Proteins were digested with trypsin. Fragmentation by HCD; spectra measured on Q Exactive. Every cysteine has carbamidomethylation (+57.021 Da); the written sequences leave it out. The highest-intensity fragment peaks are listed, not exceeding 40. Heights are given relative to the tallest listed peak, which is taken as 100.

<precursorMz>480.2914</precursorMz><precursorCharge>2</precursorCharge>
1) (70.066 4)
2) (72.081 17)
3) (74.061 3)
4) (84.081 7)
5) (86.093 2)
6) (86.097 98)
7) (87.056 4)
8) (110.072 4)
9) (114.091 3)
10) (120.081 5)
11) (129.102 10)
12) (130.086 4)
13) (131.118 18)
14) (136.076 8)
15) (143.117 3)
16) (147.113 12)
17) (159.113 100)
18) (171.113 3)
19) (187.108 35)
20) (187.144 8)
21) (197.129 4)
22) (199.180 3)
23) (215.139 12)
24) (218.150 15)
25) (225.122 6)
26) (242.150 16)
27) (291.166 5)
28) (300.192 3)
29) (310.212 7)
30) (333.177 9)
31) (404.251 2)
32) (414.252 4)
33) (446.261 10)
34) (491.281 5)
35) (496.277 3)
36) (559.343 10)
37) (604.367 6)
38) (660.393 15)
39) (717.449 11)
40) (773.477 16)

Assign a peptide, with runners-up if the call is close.
SVLTIIDAK
Conf.: 0.99

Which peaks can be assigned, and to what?
72.081: imm(V); 74.061: imm(T); 84.081: imm(K-NH3); 86.097: imm(L/I); 129.102: y(1)-H2O; 130.086: y(1)-NH3; 147.113: y(1); 159.113: a(2); 187.108: b(2); 187.144: int(LT-CO); 197.129: int(LT-H2O); 215.139: int(LT); 218.150: y(2); 300.192: b(3); 333.177: y(3); 446.261: y(4); 559.343: y(5); 660.393: y(6); 773.477: y(7)

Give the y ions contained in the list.
y1, y2, y3, y4, y5, y6 and y7.

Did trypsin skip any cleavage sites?
Zero.

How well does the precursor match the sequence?
Using the theoretical m/z of 480.2922, one obtains an error of -1.7 ppm.